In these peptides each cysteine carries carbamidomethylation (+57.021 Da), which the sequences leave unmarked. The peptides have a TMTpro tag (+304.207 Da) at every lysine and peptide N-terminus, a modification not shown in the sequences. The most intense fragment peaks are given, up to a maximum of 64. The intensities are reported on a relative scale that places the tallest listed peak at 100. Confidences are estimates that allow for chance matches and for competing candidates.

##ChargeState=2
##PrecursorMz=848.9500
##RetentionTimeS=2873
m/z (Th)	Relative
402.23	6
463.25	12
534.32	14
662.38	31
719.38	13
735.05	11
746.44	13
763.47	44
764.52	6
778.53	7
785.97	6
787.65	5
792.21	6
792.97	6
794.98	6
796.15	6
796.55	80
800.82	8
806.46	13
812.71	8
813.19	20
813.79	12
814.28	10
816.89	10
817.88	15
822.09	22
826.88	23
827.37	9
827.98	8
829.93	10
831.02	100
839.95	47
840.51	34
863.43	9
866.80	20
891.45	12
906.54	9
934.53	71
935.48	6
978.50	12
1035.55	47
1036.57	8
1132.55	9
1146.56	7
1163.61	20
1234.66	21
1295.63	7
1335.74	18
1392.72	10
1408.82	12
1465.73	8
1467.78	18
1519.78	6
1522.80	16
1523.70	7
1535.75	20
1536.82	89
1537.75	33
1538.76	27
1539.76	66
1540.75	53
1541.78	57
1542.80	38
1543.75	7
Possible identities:
1. GTAQGSGAPTYLNR | confident, 99%
Modified residues: only the fixed ones; Formula: C66[13C]7H118N20[15N]2O24; Calculated mass: 1695.8865 Da; Mass error: -0.6 ppm; Share of listed intensity explained: 36%; Protein: Putative serine/threonine protein kinase (KY5_3665, A0A291QB31); Protein positions: 603-616; Taxon: Streptomyces formicae
Identified fragments: {"y3": 402.23, "b2": 463.25, "b3": 534.32, "b4": 662.38, "b5": 719.38, "y6-NH3": 746.44, "y6": 763.47, "y6 M+1": 764.52, "a6": 778.53, "b6": 806.46, "parent-H2O 2+": 839.95, "b7": 863.43, "y8": 891.45, "a8": 906.54, "b8": 934.53, "b8 M+1": 935.48, "y9": 978.50, "y10": 1035.55, "y10 M+1": 1036.57, "b10": 1132.55, "y11-NH3": 1146.56, "y11": 1163.61, "y12": 1234.66, "b11": 1295.63, "y13": 1335.74, "b12": 1408.82, "b13": 1522.80, "b13 M+1": 1523.70}

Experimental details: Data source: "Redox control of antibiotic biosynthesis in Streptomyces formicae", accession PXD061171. Organism of origin: Streptomyces formicae. Recorded for this sample: material: whole-cell biomass; medium: SFM agar; time: 5 days growth. Enzymatic digestion was performed using trypsin. Recorded with CID fragmentation (instrument: Orbitrap Eclipse). Fragment m/z values are accurate only to about 0.5.